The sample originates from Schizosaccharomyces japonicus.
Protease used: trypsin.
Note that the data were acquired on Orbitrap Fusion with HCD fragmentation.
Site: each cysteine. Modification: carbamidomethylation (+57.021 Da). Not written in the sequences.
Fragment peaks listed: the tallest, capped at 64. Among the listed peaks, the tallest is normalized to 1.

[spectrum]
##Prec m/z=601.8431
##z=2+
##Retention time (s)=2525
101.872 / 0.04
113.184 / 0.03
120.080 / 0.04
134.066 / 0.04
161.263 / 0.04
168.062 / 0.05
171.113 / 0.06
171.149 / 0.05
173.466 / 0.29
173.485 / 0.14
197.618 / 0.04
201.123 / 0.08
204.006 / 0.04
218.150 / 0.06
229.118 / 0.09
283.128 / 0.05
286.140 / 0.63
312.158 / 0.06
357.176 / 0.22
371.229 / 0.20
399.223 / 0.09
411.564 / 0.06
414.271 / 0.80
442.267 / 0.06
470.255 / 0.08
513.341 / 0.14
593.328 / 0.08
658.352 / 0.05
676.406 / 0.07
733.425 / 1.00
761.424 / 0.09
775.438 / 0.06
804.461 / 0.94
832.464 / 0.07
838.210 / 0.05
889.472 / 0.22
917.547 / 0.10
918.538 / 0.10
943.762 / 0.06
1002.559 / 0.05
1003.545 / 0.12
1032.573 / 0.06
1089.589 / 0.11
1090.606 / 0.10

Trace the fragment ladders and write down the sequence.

The precursor, m/z 601.8431 with charge state 2+, has neutral mass 1201.672 Da.

y series from the C-terminal end, starting value H2O + H+ (19.018):
y2 218.150: +199.132 = maybe A + K; order not shown
y4 414.271: +196.121 = maybe P + V; order not shown
y5 513.341: +99.070 = V
y6 676.406: +163.065 = Y
y7 733.425: +57.019 = G
y8 804.461: +71.036 = A
y9 917.547: +113.086 = L/I
y10 1032.573: +115.026 = D
y11 1089.589: +57.016 = G
The gap from the last y ion to the whole peptide (MH+) is 113.09, which corresponds to L/I

b ions, from the N-terminus, starting at a proton (1.007):
b2 171.113: +170.106 = maybe A + V, or G + L/I; order not shown
b3 286.140: +115.027 = D
b4 399.223: +113.083 = L/I

Partial sequence: LGDLAGYV[196.121 Da][199.132 Da]. L is written for L/I.

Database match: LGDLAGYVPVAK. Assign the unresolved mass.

196.121 = PV (calculated 196.121)
199.132 = AK (calculated 199.132)
Calculated mass 1201.671 Da; observed 1201.672 Da.

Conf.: 99%
Peaks accounted for:
mz,ion
733.425,y7
804.461,y8
414.271,y4
286.140,b3
357.176,internal GDLA
371.229,a4
513.341,y5
1089.589,y11
917.547,y9
399.223,b4
229.118,internal DL
593.328,precursor-NH3++
201.123,y2-NH3
676.406,y6
171.113,b2
1032.573,y10
218.150,y2